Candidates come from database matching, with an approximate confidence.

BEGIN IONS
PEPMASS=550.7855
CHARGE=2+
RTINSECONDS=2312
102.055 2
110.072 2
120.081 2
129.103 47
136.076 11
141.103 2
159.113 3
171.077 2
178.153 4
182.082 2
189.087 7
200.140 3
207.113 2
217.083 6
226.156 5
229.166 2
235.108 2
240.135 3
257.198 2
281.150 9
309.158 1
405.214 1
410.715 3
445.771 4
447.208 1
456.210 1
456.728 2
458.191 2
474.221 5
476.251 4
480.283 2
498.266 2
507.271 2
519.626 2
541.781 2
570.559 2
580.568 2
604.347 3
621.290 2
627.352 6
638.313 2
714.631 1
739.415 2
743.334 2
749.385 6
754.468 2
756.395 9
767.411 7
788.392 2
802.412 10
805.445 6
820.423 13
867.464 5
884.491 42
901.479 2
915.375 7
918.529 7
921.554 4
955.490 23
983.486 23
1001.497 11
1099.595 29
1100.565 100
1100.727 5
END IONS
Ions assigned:
y2+ +YV	281.150
y4+ +KA	480.283
y5+ +F	627.352
y6+ +E	756.395
y7+ +K	884.491
y8++ +E	507.271
b2+ +SE	217.083
b4+ +KE	474.221
b5+ +F	621.290
b6+ +K	749.385
b7+ +A	820.423
b7++	410.715
b8+ +Y	983.486
y7-NH3+	867.464
y8-H2O++	498.266
b4-H2O+	456.210
b7-H2O+	802.412
a2+	189.087
a8+	955.490
p-H2O++	541.781
p+	1100.565
int. KEF	405.214
int. EFKA	476.251
immonium E	102.055
immonium F	120.081
immonium Y	136.076
Best hit: SEKEFKAYV
Match probability: 99%
Modifications: none; Theoretical neutral mass: 1099.5550 Da; Share of listed intensity explained: 61%; Protein match: Chromodomain-helicase-DNA-binding protein 4 (CHD4, Q14839); Residues: 1452-1460; Precursor neutral mass: 1099.556 Da; Stretches of unproven order: none

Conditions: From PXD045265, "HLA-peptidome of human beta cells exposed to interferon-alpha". Species sampled: Homo sapiens. Sample conditions: strain: ECN90 beta-cell line; material: pancreatic beta cells; treatment: interferon-alpha; fraction: even HPLC fractions pool. The experiment did not involve protease digestion of the sample. Spectra were acquired on Q Exactive HF.